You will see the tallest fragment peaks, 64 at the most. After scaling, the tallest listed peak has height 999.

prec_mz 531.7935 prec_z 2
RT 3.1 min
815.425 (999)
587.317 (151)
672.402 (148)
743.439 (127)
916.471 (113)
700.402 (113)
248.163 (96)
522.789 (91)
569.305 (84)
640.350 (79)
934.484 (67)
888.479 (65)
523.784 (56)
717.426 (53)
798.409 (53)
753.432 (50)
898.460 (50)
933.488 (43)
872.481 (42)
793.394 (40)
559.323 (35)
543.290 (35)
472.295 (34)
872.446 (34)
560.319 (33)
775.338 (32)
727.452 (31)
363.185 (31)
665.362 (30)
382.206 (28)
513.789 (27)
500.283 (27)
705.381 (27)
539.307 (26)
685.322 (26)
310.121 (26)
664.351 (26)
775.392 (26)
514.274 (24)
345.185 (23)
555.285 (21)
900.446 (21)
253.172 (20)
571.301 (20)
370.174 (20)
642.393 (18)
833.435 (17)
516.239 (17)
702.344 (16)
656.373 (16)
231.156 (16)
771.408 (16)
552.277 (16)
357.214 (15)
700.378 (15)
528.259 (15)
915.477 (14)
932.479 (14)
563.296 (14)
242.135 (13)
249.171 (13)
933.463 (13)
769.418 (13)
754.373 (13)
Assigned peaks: {"y2": 248.163, "y3": 363.185, "y5": 563.296, "y6": 664.351, "y7": 793.394, "b4": 500.283, "b5": 587.317, "b6": 700.402, "b7": 815.425, "b8": 916.471, "y7-H2O": 775.392, "y8-NH3": 932.479, "b3-NH3": 382.206, "b4-NH3++": 242.135, "b5-H2O": 569.305, "b7-NH3": 798.409, "b8-H2O": 898.460, "a5": 559.323, "a6": 672.402, "a8": 888.479, "prec-H2O++": 522.789}
Best candidate: IRETSLDTK
Match confidence: confident, 99%
Molecular formula: C44H79N13O17 | Calculated mass: 1061.5717 Da | Cleavages seen: 7 of 8 | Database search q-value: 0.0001 | Protein match: Glial fibrillary acidic protein (GFAP, P14136) | Residues: 389-397 | Taxon: Homo sapiens | Measured neutral mass: 1061.572 Da | Termini: one end was not made by the enzyme

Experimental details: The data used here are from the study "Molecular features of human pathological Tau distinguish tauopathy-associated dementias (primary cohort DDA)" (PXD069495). The analysed material came from Homo sapiens. Sample details: material: cerebral cortex; clinical group: Alzheimer disease; extract: sarkosyl-insoluble fraction. Protein digestion was performed with trypsin. Measurements were performed with timsTOF Pro as the instrument.